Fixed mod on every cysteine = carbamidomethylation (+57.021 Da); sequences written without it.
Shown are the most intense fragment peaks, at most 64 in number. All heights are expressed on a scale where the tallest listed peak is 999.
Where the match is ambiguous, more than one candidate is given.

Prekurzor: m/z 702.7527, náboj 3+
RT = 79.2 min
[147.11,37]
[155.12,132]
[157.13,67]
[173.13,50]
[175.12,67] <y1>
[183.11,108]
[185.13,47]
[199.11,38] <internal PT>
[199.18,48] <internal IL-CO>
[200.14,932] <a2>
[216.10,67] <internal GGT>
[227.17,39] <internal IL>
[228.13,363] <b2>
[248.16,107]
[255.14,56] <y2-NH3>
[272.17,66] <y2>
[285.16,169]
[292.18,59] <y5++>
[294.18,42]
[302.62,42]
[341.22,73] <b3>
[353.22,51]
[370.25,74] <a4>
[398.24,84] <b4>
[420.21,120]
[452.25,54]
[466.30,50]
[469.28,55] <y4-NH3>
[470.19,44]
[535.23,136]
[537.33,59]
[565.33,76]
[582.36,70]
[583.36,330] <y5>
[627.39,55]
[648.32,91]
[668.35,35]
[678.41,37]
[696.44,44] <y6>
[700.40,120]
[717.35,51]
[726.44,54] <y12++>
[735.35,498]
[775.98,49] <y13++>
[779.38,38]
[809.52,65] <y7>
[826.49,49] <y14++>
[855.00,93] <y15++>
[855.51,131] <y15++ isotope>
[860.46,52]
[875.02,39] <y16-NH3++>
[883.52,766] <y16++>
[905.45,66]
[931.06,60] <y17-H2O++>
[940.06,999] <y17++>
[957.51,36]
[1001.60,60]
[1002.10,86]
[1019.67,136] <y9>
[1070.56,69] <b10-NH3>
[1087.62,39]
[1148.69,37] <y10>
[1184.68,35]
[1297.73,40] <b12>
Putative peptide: NILGGTVFREPIIIPTIPR [confident, 99%]
Chemical formula: C98H164N26O25; Calculated mass: 2105.2361 Da; Mass error: +0.1 ppm; Matched intensity: 64%; Bonds covered: 13 of 18; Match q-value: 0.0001; Protein: Isocitrate dehydrogenase [NADP] (ASPBRDRAFT_203391, A0A1L9UV74); Residues: 84-102; Protein's organism: Aspergillus brasiliensis; Observed mass: 2105.236 Da; Order not fixed by the main ion series: N1-I2, F8-R9, P11-I12, P15-I17

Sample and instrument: The sample was obtained from Aspergillus brasiliensis CBS 101740. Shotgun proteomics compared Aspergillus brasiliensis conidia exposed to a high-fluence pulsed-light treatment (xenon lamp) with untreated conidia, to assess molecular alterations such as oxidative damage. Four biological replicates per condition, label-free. Recorded for this sample: strain: CBS 101740; material: conidia; treatment: pulsed light; dose: 1.24 J/cm2. The proteins had been digested by trypsin. Mass spectrometer used: Q Exactive HF.